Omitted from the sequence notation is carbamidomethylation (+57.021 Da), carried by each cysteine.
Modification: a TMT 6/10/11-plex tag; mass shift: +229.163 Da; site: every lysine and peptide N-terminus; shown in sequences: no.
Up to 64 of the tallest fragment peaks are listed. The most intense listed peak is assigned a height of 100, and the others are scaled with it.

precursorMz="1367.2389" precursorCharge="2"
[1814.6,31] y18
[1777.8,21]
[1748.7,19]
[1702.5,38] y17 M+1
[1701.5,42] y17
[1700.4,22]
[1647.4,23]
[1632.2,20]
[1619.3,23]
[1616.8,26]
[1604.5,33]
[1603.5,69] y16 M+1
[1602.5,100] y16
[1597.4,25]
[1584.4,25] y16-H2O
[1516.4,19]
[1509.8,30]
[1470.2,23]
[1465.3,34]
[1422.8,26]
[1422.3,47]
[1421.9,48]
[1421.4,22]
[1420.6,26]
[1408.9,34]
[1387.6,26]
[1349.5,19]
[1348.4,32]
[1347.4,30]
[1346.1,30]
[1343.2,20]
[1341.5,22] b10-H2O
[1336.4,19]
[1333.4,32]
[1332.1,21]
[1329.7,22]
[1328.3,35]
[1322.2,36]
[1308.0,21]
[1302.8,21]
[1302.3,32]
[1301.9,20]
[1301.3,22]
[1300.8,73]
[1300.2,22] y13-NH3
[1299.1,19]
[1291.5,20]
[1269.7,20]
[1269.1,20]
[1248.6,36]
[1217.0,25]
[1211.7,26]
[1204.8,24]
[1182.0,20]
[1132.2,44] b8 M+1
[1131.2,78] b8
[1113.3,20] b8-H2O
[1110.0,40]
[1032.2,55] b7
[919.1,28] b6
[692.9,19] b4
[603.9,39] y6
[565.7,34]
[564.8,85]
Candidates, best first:
1. GYN[+0.9840]QILIVPMGATSILIDEAAASR [less likely, 20%]
2. GYNQ[+0.9840]ILIVPMGATSILIDEAAASR [less likely, 10%]
The fragments leave the site open.

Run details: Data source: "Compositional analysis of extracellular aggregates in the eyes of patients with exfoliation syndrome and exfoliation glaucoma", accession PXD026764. The sample is from Homo sapiens. Sample conditions: material: lens capsule; fraction: 29% acetonitrile elution step. Digest: trypsin. Precursors were fragmented using CID; instrument: Orbitrap Fusion. Fragment masses are of low resolution, good to about 0.5 m/z.